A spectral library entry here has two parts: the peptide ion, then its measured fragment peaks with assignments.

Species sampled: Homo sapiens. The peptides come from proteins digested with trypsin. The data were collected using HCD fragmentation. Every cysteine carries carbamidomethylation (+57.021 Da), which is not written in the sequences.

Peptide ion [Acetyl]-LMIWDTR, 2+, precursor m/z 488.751
pic 110.072 / 3
pic 120.081 / 6
pic 128.108 / 41 "a1"
pic 129.103 / 5
pic 130.087 / 2
pic 136.076 / 5
pic 141.103 / 2
pic 146.064 / 9
pic 147.113 / 2
pic 157.134 / 2
pic 158.093 / 2 "y1-NH3"
pic 159.092 / 3 "imm W"
pic 165.139 / 2
pic 169.135 / 1
pic 172.115 / 1
pic 173.129 / 18
pic 175.120 / 13 "y1"
pic 183.149 / 1
pic 185.128 / 1
pic 185.164 / 1
pic 193.134 / 2
pic 201.123 / 3
pic 211.145 / 28
pic 213.142 / 8
pic 217.137 / 9 "int(MI-CO)"
pic 228.134 / 2
pic 232.141 / 1
pic 235.108 / 8
pic 241.137 / 6
pic 245.133 / 2 "int(MI)"
pic 250.647 / 1
pic 259.148 / 70 "a2"
pic 263.140 / 13
pic 265.908 / 1
pic 269.132 / 6 "b2-H2O"
pic 272.970 / 2
pic 276.167 / 100 "y2"
pic 287.143 / 37 "b2"
pic 288.204 / 11
pic 289.146 / 1
pic 299.110 / 1
pic 302.113 / 2 "int(WD)"
pic 367.230 / 1
pic 391.194 / 9 "y3"
pic 400.227 / 3 "b3"
pic 415.198 / 2 "int(IWD)"
pic 477.242 / 3
pic 529.494 / 1
pic 559.267 / 1 "y4-H2O"
pic 560.248 / 5 "y4-NH3"
pic 564.869 / 2
pic 577.275 / 66 "y4"
pic 589.310 / 2
pic 690.359 / 91 "y5"
pic 724.713 / 2
pic 773.430 / 2
pic 774.433 / 15
pic 777.439 / 3
pic 801.512 / 2
pic 821.400 / 27 "y6"
pic 935.594 / 2
Est. probability: 99%

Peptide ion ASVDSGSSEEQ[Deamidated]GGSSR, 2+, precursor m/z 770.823
pic 108.805 / 3
pic 112.051 / 7
pic 129.103 / 3
pic 131.082 / 15 "a2"
pic 147.113 / 3
pic 159.077 / 35 "b2"
pic 159.113 / 8 "int(SV-CO)"
pic 169.097 / 3 "int(SV-H2O)"
pic 175.119 / 14 "y1"
pic 187.108 / 11 "int(SV)"
pic 194.551 / 18
pic 203.067 / 5 "int(DS)"
pic 215.103 / 12 "int(VD)"
pic 240.134 / 33 "b3-H2O"
pic 244.166 / 4
pic 258.145 / 4 "b3"
pic 262.151 / 4 "y2"
pic 302.135 / 19 "int(SVD)"
pic 302.721 / 3
pic 303.177 / 5
pic 329.111 / 3
pic 343.125 / 5
pic 349.184 / 5 "y3"
pic 355.161 / 5 "b4-H2O"
pic 373.172 / 14 "b4"
pic 400.146 / 5
pic 406.205 / 5 "y4"
pic 442.194 / 4 "b5-H2O"
pic 460.203 / 5 "b5"
pic 463.226 / 32 "y5"
pic 489.463 / 3
pic 512.248 / 10
pic 516.277 / 16
pic 517.228 / 4 "b6"
pic 529.278 / 4
pic 592.270 / 23 "y6"
pic 604.260 / 3 "b7"
pic 618.277 / 11
pic 621.303 / 5
pic 633.246 / 5 "y13-H2O++"
pic 646.378 / 35
pic 676.815 / 3
pic 682.785 / 4 "y14-H2O++"
pic 692.290 / 3
pic 721.313 / 32 "y7"
pic 736.345 / 9
pic 752.405 / 13
pic 752.813 / 4
pic 753.392 / 20
pic 761.819 / 4 "p-H2O++"
pic 840.458 / 61
pic 850.356 / 31 "y8"
pic 917.501 / 3
pic 937.387 / 58 "y9"
pic 1006.409 / 3 "y10-H2O"
pic 1024.420 / 39 "y10"
pic 1063.432 / 11 "y11-H2O"
pic 1066.518 / 4
pic 1081.441 / 84 "y11"
pic 1150.463 / 8 "y12-H2O"
pic 1168.474 / 79 "y12"
pic 1265.493 / 14 "y13-H2O"
pic 1283.501 / 100 "y13"
pic 1382.571 / 8 "y14"
Est. probability: 99%

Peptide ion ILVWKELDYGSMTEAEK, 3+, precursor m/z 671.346
pic 129.104 / 3 "y1-H2O"
pic 136.077 / 16 "imm Y"
pic 147.114 / 2 "y1"
pic 156.253 / 2
pic 199.182 / 56 "a2"
pic 202.309 / 2
pic 227.156 / 3
pic 227.177 / 62 "b2"
pic 233.168 / 2
pic 253.142 / 2
pic 261.161 / 4
pic 276.157 / 2 "y2"
pic 284.010 / 4
pic 286.156 / 2 "int(VW)"
pic 298.156 / 2
pic 313.026 / 4
pic 315.044 / 2
pic 315.183 / 2 "int(WK)"
pic 326.183 / 2
pic 326.247 / 4 "b3"
pic 347.194 / 2 "y3"
pic 355.072 / 3
pic 361.029 / 2
pic 393.299 / 3
pic 397.155 / 4
pic 417.689 / 3 "y8-H2O++"
pic 431.089 / 3
pic 433.089 / 2
pic 456.017 / 10
pic 471.990 / 12
pic 474.031 / 10
pic 497.002 / 4
pic 507.973 / 8
pic 508.227 / 7 "y9++"
pic 508.999 / 4
pic 509.995 / 3
pic 539.013 / 7
pic 542.281 / 2
pic 577.288 / 14 "y5"
pic 584.017 / 3
pic 596.291 / 3
pic 662.397 / 3
pic 665.679 / 4
pic 708.330 / 10 "y6"
pic 742.357 / 2
pic 750.850 / 11 "y13++"
pic 751.355 / 13 "y13++ M+1"
pic 771.412 / 7
pic 795.362 / 14 "y7"
pic 835.399 / 3
pic 843.892 / 32 "y14++"
pic 852.383 / 31 "y8"
pic 882.553 / 3 "b7"
pic 884.430 / 8 "y15-H2O++"
pic 884.930 / 11 "y15-H2O++ M+1"
pic 893.430 / 100 "y15++"
pic 936.479 / 2
pic 949.973 / 20 "y16++"
pic 950.960 / 13
pic 997.577 / 10 "b8"
pic 1015.448 / 11 "y9"
pic 1130.485 / 3 "y10"
pic 1131.496 / 4 "y10 M+1"
pic 1372.585 / 3
Est. probability: 99%

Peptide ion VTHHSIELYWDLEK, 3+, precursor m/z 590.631
pic 110.071 / 23 "imm H"
pic 120.081 / 10
pic 128.106 / 13
pic 129.102 / 24 "y1-H2O"
pic 130.065 / 8
pic 130.086 / 18 "y1-NH3"
pic 136.075 / 82 "imm Y"
pic 147.112 / 28 "y1"
pic 159.091 / 32 "imm W"
pic 169.133 / 9
pic 173.128 / 32 "a2"
pic 201.122 / 30 "b2"
pic 215.138 / 9 "int(IE-CO)"
pic 217.136 / 10
pic 225.097 / 10 "int(HS)"
pic 229.117 / 10 "b4-H2O++"
pic 239.113 / 13 "int(TH)"
pic 240.133 / 12
pic 243.133 / 12 "int(IE)"
pic 249.158 / 14
pic 258.097 / 9
pic 258.143 / 19 "y2-H2O"
pic 274.650 / 9
pic 275.123 / 23 "int(HH)"
pic 276.155 / 15 "y2"
pic 285.086 / 11
pic 302.112 / 18 "int(WD)"
pic 314.135 / 10
pic 315.178 / 14
pic 322.152 / 8 "int(YW-CO)"
pic 324.184 / 37
pic 329.176 / 8 "b6-H2O++"
pic 337.160 / 8 "y5-NH3++"
pic 338.181 / 19 "b3"
pic 350.149 / 10 "int(YW)"
pic 353.168 / 10
pic 358.160 / 13 "int(DLE)"
pic 389.238 / 43 "y3"
pic 402.702 / 28 "b7++"
pic 409.709 / 10
pic 415.195 / 9 "int(WDL)"
pic 447.246 / 17 "a4"
pic 459.245 / 14 "b8++"
pic 465.175 / 26 "int(YWD)"
pic 467.224 / 9 "int(HSIE)"
pic 475.239 / 15 "b4"
pic 504.264 / 53 "y4"
pic 544.257 / 21 "b5-H2O"
pic 558.274 / 10
pic 562.271 / 24 "b5"
pic 604.284 / 10
pic 647.346 / 8
pic 657.345 / 17 "b6-H2O"
pic 675.350 / 9 "b6"
pic 690.343 / 100 "y5"
pic 705.322 / 13
pic 707.309 / 7
pic 786.382 / 16 "b7-H2O"
pic 804.395 / 48 "b7"
pic 853.404 / 60 "y6"
pic 917.484 / 22 "b8"
pic 966.502 / 21
pic 967.487 / 12
pic 1095.541 / 13 "y8"
Est. probability: 99%

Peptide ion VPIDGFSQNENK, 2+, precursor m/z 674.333
pic 120.081 / 2 "imm F"
pic 129.103 / 12 "y1-H2O"
pic 130.087 / 2 "y1-NH3"
pic 147.113 / 5 "y1"
pic 169.134 / 23 "a2"
pic 183.150 / 54 "int(PI-CO)"
pic 197.129 / 44 "b2"
pic 201.126 / 1
pic 211.145 / 21 "int(PI)"
pic 216.100 / 1 "int(SQ)"
pic 226.083 / 1 "int(NE-H2O)"
pic 226.120 / 5
pic 244.093 / 2 "int(NE)"
pic 244.130 / 5 "y2-NH3"
pic 261.157 / 18 "y2"
pic 310.214 / 5 "b3"
pic 320.123 / 1 "int(DGF)"
pic 326.172 / 31 "int(PID)"
pic 372.189 / 2 "y3-H2O"
pic 383.193 / 6 "int(PIDG)"
pic 390.198 / 3 "y3"
pic 425.241 / 9 "b4"
pic 482.260 / 2 "b5"
pic 487.217 / 2 "y4-NH3"
pic 502.269 / 7
pic 504.242 / 11 "y4"
pic 530.262 / 8 "int(PIDGF)"
pic 576.274 / 1 "y10++"
pic 601.335 / 4 "a6"
pic 607.278 / 2
pic 615.275 / 2 "y5-NH3"
pic 615.792 / 8 "y11-H2O++"
pic 616.291 / 13 "y11-NH3++"
pic 624.799 / 100 "y11++"
pic 629.330 / 4 "b6"
pic 632.301 / 6 "y5"
pic 634.312 / 1
pic 665.332 / 2 "p-H2O++"
pic 665.824 / 4 "p-NH3++"
pic 666.316 / 2
pic 685.278 / 1
pic 702.308 / 2 "y6-NH3"
pic 719.334 / 30 "y6"
pic 743.268 / 1
pic 745.348 / 2
pic 778.298 / 2
pic 844.422 / 2 "b8"
pic 866.395 / 11 "y7"
pic 906.395 / 1 "y8-NH3"
pic 923.425 / 41 "y8"
pic 958.475 / 2
pic 974.305 / 1
pic 988.436 / 5
pic 1020.439 / 4 "y9-H2O"
pic 1021.437 / 9
pic 1038.451 / 99 "y9"
pic 1087.516 / 2 "b10"
pic 1103.469 / 2
pic 1116.509 / 1
pic 1133.542 / 1
pic 1134.517 / 2 "y10-NH3"
pic 1151.538 / 51 "y10"
pic 1202.546 / 2
pic 1248.581 / 11 "y11"
Est. probability: 99%